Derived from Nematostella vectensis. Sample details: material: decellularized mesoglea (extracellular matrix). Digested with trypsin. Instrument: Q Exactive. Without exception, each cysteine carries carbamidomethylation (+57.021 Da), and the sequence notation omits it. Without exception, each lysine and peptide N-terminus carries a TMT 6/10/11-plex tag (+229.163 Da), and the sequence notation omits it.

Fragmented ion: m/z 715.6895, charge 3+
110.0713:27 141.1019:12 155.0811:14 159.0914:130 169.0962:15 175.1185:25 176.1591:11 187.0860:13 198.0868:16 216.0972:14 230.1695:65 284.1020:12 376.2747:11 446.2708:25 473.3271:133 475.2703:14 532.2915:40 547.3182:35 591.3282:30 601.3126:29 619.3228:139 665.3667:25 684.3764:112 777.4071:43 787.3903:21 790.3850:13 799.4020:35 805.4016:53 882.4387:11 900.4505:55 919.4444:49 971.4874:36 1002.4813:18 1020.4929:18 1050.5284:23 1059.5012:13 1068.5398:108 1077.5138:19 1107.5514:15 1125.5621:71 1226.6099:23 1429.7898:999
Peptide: GSTGSWNTGPATDHTLGTR
Estimated confidence: 99%
Also possible: none
Mods: only the fixed ones | Theoretical neutral mass: 2144.0449 Da | Share of listed intensity explained: 53% | Cleavages seen: 14 of 18 | From protein: Uncharacterized protein (NEMVEDRAFT_v1g198667, A7RL30) | Location: 4054-4072 | Observed mass: 2144.047 Da | Residues the ladder does not order: G1-T3, L16-T18
What each peak is:
110.0713 27 imm. H
141.1019 12 PA-CO internal
155.0811 14 GP internal
159.0914 130 imm. W
169.0962 15 PA internal
175.1185 25 y1
176.1591 11 ?
187.0860 13 ?
198.0868 16 NT-H2O internal
216.0972 14 NT internal
230.1695 65 whole tag
284.1020 12 ?
376.2747 11 ?
446.2708 25 y4
473.3271 133 ?
475.2703 14 b3
532.2915 40 b4
547.3182 35 y5
591.3282 30 a5
601.3126 29 b5-H2O
619.3228 139 b5
665.3667 25 ?
684.3764 112 y6
777.4071 43 a6
787.3903 21 b6-H2O
790.3850 13 ?
799.4020 35 y7
805.4016 53 b6
882.4387 11 y8-H2O
900.4505 55 y8
919.4444 49 b7
971.4874 36 y9
1002.4813 18 b8-H2O
1020.4929 18 b8
1050.5284 23 y10-H2O
1059.5012 13 b9-H2O
1068.5398 108 y10
1077.5138 19 b9
1107.5514 15 y11-H2O
1125.5621 71 y11
1226.6099 23 y12
1429.7898 999 ?